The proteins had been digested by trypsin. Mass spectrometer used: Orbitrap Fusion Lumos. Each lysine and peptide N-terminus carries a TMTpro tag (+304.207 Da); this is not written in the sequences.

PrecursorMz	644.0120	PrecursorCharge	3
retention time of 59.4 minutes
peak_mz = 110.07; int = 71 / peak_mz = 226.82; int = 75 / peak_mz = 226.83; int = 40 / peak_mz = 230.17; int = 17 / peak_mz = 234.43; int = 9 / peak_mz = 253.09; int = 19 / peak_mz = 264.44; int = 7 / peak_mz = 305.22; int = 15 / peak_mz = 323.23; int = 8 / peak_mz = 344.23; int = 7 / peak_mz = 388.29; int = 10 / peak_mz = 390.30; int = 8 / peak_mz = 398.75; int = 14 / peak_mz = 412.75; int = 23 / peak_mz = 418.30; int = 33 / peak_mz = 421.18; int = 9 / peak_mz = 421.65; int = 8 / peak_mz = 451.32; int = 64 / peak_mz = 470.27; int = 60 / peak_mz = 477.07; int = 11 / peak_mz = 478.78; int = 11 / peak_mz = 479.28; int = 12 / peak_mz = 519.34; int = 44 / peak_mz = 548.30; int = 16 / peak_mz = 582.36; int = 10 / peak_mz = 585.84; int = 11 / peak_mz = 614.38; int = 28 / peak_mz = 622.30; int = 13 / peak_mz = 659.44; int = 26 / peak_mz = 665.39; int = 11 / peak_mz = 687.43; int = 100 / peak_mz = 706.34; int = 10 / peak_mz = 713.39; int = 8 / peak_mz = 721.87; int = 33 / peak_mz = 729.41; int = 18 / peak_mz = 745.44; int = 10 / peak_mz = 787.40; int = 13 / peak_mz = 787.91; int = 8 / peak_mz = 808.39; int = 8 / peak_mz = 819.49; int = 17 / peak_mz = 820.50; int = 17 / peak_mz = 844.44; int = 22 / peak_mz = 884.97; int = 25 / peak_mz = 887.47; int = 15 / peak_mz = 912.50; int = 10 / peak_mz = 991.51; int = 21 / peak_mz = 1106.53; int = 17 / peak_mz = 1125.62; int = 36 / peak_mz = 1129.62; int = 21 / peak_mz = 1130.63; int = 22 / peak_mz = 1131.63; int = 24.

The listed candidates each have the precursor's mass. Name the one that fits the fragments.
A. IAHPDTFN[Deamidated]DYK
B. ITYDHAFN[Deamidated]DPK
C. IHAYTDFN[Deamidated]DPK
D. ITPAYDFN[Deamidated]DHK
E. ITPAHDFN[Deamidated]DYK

Result: E, ITPAHDFN[Deamidated]DYK.

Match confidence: firm, 99%
Peak assignments: b4 687.43, immonium H 110.07, y1 451.32, b6(2+) 470.27, b2 519.34, b1 418.30, y2 614.38, a4 659.44, b5(2+) 412.75, y4 844.44, y5 991.51, int HD 253.09, y3 729.41, y6 1106.53, cleaved tag 305.22, y7(2+) 622.30, y9(2+) 706.34, int PAHD 421.18, a1 390.30